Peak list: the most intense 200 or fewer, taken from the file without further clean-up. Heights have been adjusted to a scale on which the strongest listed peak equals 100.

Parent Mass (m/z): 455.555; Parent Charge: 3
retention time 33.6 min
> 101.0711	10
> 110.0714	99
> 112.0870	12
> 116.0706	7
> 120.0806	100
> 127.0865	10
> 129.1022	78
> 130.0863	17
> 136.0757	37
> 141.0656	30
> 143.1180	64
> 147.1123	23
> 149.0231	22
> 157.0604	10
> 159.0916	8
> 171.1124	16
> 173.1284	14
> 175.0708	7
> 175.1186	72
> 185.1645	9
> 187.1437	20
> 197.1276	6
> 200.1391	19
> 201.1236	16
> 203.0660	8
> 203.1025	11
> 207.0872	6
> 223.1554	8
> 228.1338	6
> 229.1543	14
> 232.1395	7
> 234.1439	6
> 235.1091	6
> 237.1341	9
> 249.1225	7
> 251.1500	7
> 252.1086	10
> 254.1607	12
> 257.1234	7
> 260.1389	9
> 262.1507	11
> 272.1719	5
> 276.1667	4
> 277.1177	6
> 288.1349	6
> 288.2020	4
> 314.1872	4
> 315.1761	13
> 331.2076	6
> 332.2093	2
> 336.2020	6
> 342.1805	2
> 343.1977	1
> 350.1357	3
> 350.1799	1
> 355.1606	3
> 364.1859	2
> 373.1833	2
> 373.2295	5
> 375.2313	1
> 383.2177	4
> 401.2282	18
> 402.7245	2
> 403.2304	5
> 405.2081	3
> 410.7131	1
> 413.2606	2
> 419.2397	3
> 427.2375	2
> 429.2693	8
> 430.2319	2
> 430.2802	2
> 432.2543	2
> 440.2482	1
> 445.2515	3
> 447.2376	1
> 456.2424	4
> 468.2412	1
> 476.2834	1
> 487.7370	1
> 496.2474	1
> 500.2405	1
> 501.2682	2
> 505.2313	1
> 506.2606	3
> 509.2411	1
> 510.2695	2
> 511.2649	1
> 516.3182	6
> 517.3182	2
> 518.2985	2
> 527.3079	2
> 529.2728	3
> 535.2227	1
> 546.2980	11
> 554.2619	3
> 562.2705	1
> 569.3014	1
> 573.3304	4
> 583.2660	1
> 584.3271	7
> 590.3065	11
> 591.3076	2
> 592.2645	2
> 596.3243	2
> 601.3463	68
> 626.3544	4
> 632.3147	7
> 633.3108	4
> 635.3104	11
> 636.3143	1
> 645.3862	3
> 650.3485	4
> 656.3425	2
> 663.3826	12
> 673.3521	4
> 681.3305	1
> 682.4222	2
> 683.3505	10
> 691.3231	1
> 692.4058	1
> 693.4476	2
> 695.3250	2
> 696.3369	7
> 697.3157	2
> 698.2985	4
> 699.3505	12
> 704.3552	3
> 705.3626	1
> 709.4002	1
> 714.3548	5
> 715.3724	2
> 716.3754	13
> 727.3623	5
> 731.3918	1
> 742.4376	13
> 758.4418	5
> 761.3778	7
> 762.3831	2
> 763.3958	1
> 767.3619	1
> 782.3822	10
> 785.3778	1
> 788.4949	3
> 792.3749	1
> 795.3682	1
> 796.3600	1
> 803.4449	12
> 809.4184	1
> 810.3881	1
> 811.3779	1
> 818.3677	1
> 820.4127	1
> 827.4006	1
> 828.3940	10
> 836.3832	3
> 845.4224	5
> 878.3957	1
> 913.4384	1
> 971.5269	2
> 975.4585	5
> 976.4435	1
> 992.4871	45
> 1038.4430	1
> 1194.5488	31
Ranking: {"AVSDFEDGNVRR": "99%"}
PTMs: none
Theoretical neutral mass: 1363.6480 Da
Matched intensity: 33%
Bonds covered: 7 of 11
Observed mass: 1363.643 Da
Annotated peaks: {"120.08": "immonium F", "175.12": "y1", "601.35": "y5", "143.12": "a2", "992.49": "y8", "1194.55": "y10", "171.11": "b2", "716.38": "y6", "699.35": "y6-NH3", "112.09": "immonium R-NH3", "828.39": "y7-NH3", "584.33": "y5-NH3", "975.46": "y8-NH3", "845.42": "y7", "350.14": "int SDF", "554.26": "y9++", "355.16": "b4-H2O", "413.26": "y3-NH3", "427.24": "int GNVR", "527.31": "y4-NH3", "487.74": "y8-H2O++", "350.18": "y6-NH3++"}

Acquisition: The analysed material came from Schistosoma mansoni. The sample: material: male head; time: adult, 45 days after mouse infection; sex: male. The digesting enzyme was trypsin.